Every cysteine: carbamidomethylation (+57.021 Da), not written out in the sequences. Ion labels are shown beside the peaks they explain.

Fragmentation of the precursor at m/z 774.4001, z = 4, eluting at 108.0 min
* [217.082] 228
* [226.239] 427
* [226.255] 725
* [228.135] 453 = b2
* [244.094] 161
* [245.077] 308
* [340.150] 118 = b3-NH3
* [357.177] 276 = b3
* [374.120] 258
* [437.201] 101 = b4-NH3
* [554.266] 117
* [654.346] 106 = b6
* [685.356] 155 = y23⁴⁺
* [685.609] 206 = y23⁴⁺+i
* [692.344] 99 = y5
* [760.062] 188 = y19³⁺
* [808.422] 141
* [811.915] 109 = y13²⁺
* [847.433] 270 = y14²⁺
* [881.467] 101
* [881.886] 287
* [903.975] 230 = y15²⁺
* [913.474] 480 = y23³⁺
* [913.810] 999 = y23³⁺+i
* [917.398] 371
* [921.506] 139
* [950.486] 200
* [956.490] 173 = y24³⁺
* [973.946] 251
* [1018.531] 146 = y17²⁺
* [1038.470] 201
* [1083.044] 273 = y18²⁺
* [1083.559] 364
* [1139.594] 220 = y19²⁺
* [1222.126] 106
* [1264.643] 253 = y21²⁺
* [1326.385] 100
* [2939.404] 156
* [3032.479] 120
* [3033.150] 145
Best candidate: INEPISYIETQIALFKLEQGDQKECK [90%]
Elemental formula: C137H220N34O45S | Monoisotopic mass: 3093.5693 Da | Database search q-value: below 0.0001 | Neutral mass: 3093.571 Da

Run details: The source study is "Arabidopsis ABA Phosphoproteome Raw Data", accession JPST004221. The sample was obtained from Arabidopsis thaliana. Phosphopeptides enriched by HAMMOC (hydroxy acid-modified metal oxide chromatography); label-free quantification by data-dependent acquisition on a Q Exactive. Conditions of this sample: strain: Col-0; genotype: wild type; material: shoot; treatment: abscisic acid (ABA); dose: 50 µM; time: 90 min; extract: phosphopeptide enrichment (HAMMOC). Protein cleavage by trypsin. Recorded with HCD fragmentation (instrument: Q Exactive).